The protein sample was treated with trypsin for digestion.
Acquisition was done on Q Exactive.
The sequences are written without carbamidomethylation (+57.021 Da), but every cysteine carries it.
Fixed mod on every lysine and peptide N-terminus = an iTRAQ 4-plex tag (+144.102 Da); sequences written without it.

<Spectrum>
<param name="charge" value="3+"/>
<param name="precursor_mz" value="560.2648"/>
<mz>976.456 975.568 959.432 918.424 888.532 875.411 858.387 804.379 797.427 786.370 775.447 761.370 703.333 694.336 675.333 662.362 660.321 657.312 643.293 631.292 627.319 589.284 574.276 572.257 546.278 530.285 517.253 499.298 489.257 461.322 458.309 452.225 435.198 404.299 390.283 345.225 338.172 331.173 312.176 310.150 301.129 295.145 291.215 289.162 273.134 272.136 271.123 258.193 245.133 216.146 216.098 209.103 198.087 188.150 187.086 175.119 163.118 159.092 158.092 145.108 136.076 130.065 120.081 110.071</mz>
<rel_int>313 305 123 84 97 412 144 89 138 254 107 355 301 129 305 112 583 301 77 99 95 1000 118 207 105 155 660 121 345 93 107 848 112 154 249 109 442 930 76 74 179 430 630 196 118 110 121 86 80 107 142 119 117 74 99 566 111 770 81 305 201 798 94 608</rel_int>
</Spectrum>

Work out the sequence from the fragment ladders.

Converting the precursor at m/z 560.2648 (3+) to neutral mass gives 1677.773 Da.

y ions in order from the C-terminus, measured from water plus a proton (19.018):
y1 175.119: +156.101 = R
y2 289.162: +114.043 = N
y3 452.225: +163.063 = Y
y4 589.284: +137.059 = H
y5 660.321: +71.037 = A
y6 761.370: +101.049 = T
y7 875.411: +114.041 = N
y8 976.456: +101.045 = T
Difference between MH+ and the last y ion: 702.32 = a stretch that the mass alone does not identify

The b ions, taken from the N-terminus, build up from a proton (1.007):
b1 216.146: +215.139 = A with the terminal +144.10
b2 331.173: +115.027 = D
b3 517.253: +186.080 = W
b4 703.333: +186.080 = W
b5 804.379: +101.046 = T
b6 918.424: +114.045 = N

Calculated mass 1677.777 Da; matched peptide ADWWTNTAHYNR.

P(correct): 0.99
Peak annotations:
  589.28 y4
  331.17 b2
  452.23 y3
  159.09 immonium W
  517.25 b3
  110.07 immonium H
  660.32 y5
  175.12 y1
  295.15 y4++
  875.41 y7
  761.37 y6
  489.26 a3
  976.46 y8
  675.33 a4
  145.11 intact tag
  703.33 b4
  786.37 b5-H2O
  572.26 y4-NH3
  136.08 immonium Y
  289.16 y2
  301.13 int. HY
  858.39 y7-NH3
  216.10 int. TN
  959.43 y8-NH3
  209.10 int. AH
  273.13 int. HY-CO
  198.09 int. TN-H2O
  435.20 y3-NH3
  272.14 y2-NH3
  216.15 b1
  804.38 b5
  918.42 b6
  158.09 y1-NH3
  643.29 y5-NH3
  188.15 a1
  310.15 int. TAH